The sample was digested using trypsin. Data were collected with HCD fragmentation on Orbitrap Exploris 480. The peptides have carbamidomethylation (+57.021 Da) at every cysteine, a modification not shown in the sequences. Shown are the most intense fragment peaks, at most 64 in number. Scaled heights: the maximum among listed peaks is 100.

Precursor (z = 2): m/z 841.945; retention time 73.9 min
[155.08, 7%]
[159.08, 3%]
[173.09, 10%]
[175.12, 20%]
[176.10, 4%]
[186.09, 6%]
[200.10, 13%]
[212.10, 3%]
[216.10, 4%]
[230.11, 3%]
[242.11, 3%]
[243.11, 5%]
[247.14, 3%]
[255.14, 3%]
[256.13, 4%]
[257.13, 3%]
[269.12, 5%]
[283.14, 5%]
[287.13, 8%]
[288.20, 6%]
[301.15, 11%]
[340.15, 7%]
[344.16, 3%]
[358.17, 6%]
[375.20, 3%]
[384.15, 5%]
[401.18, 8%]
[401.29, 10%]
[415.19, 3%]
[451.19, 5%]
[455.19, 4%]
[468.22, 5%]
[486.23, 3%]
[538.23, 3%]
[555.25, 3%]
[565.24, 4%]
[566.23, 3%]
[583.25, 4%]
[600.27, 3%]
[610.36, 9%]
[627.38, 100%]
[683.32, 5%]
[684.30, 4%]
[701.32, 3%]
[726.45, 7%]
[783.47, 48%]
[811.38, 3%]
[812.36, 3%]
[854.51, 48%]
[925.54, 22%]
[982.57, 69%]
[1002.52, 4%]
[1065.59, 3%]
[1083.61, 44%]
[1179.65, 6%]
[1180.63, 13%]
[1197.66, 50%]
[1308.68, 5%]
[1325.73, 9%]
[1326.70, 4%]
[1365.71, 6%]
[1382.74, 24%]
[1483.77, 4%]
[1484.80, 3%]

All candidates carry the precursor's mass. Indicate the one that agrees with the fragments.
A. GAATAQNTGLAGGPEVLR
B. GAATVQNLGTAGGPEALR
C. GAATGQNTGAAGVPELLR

The answer is C, GAATGQNTGAAGVPELLR.

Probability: 99%
Marked peaks: 627.38 -> y5, 982.57 -> y10, 1197.66 -> y12, 854.51 -> y8, 783.47 -> y7, 1083.61 -> y11, 1382.74 -> y14, 925.54 -> y9, 175.12 -> y1, 1180.63 -> y12-17, 200.10 -> b3, 301.15 -> b4, 401.29 -> y3, 173.09 -> int(AT), 610.36 -> y5-17, 1325.73 -> y13, 287.13 -> int(TGQ), 401.18 -> int(TGQN), 155.08 -> int(AT-18), 726.45 -> y6, 288.20 -> y2, 1179.65 -> y12-18, 186.09 -> int(GQ), 1365.71 -> y14-17, 358.17 -> b5, 1308.68 -> y13-17, 243.11 -> int(QN), 283.14 -> b4-18, 269.12 -> int(TGQ-18), 468.22 -> b6-18, 216.10 -> int(NT), 684.30 -> b8-17, 583.25 -> b7-17, 701.32 -> b8, 159.08 -> int(TG), 257.13 -> int(GAAG), 486.23 -> b6, 344.16 -> int(QNT), 212.10 -> int(ATG-18), 811.38 -> b10-18, 230.11 -> int(ATG), 600.27 -> b7